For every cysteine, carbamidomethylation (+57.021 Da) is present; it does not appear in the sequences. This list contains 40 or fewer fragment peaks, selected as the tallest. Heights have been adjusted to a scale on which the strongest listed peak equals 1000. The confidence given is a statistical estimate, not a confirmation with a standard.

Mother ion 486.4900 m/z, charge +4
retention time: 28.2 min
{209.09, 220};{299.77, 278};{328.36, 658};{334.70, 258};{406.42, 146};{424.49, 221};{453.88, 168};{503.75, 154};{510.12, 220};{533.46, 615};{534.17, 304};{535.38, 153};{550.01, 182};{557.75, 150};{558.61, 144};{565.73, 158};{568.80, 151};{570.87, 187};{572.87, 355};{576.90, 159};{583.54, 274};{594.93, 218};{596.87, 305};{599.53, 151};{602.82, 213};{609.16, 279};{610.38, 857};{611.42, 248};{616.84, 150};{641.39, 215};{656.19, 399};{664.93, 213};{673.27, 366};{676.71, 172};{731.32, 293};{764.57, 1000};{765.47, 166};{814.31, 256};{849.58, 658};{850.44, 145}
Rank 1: HAHHDLGRESEEEVAVK (99%)
Modified residues: none
Elemental formula: C81H127N27O29
Theoretical neutral mass: 1941.9293 Da
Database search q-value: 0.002
Protein: Histidine rich calcium binding protein (Hrc, G5E8J6)
Taxon: Mus musculus
Annotation:
{209.09, 220} (b2);{299.77, 278} (b5++);{328.36, 658} (unassigned);{334.70, 258} (unassigned);{406.42, 146} (unassigned);{424.49, 221} (unassigned);{453.88, 168} (b8-H2O++);{503.75, 154} (unassigned);{510.12, 220} (y9++ or b13+++);{533.46, 615} (y14+++);{534.17, 304} (unassigned);{535.38, 153} (unassigned);{550.01, 182} (unassigned);{557.75, 150} (unassigned);{558.61, 144} (unassigned);{565.73, 158} (unassigned);{568.80, 151} (unassigned);{570.87, 187} (b10++);{572.87, 355} (unassigned);{576.90, 159} (unassigned);{583.54, 274} (unassigned);{594.93, 218} (unassigned);{596.87, 305} (unassigned);{599.53, 151} (unassigned);{602.82, 213} (y16+++);{609.16, 279} (unassigned);{610.38, 857} (unassigned);{611.42, 248} (unassigned);{616.84, 150} (y11++);{641.39, 215} (unassigned);{656.19, 399} (unassigned);{664.93, 213} (unassigned);{673.27, 366} (y12++);{676.71, 172} (unassigned);{731.32, 293} (y13++);{764.57, 1000} (b13++);{765.47, 166} (unassigned);{814.31, 256} (b14++);{849.58, 658} (b15++);{850.44, 145} (unassigned)

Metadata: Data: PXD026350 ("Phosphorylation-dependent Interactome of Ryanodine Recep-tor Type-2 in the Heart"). Sampled organism(s): Mus musculus. Experimental condition: material: heart ventricle lysate. Digestion was done with trypsin. Instrument = LTQ Orbitrap Discovery; fragmentation = CID. Expect fragment mass errors of up to 0.5 m/z.